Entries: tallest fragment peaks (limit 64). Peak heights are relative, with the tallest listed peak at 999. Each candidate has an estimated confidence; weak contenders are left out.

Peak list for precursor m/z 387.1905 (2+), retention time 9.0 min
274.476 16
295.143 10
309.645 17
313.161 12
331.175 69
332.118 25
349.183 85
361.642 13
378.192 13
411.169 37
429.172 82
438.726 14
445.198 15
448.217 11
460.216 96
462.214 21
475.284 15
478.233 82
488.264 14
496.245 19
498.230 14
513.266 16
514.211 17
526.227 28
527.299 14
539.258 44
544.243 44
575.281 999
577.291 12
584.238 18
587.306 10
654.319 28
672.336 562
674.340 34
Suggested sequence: TPPSDTR
Reliability: 0.70
Other candidates: something unlisted, probability 0.30
Neutral mass: 772.366 Da
Ion assignments: 478.23: y4 | 575.28: y5 | 672.34: y6 | 460.22: y4-H2O | 654.32: y6-H2O | 378.19: precursor-H2O 2+

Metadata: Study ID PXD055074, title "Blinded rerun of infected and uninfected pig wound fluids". The biological material was derived from Sus scrofa domesticus. Wound fluid from dressings; 500 µg protein in 6 M urea/RapiGest, 30 kDa filtrate kept as peptidome, C18 spin column cleanup; Evosep One, 15 cm C18, 30 samples/day, timsTOF HT DDA-PASEF. The sample: material: wound fluid from dressing; time: 24 hours post infection (day 1); extract: endogenous peptides (30 kDa filtrate). Enzyme used for proteolysis: trypsin. Acquisition instrument: timsTOF HT.